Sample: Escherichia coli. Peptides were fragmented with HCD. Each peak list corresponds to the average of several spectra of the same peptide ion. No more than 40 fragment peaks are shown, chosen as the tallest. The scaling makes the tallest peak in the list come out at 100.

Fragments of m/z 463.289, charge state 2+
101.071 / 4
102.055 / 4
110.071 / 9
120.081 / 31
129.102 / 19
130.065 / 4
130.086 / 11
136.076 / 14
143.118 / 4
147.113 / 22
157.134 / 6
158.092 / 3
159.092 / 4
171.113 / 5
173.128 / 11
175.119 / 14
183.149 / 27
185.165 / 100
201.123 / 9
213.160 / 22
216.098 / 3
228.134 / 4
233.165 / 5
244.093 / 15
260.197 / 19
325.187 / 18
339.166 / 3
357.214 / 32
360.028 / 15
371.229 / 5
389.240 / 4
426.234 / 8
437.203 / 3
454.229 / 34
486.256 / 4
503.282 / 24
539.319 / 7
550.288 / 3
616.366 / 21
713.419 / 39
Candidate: VLPLNELK [secure]
Mods: none
Elemental formula: C43H76N10O12
Monoisotopic mass: 924.5644 Da
Matched intensity: 68%
Organism: Escherichia coli
What each peak is: 102.06 -> Imm-E, 129.10 -> y1-H2O, 130.09 -> y1-NH3, 147.11 -> y1, 185.17 -> a2, 213.16 -> b2, 216.10 -> internal NE-CO, 228.13 -> internal LN, 244.09 -> internal NE, 260.20 -> y2, 325.19 -> internal PLN, 357.21 -> y6 2+, 371.23 -> y3-H2O, 389.24 -> y3, 454.23 -> internal PLNE, 486.26 -> y4-NH3, 503.28 -> y4, 616.37 -> y5, 713.42 -> y6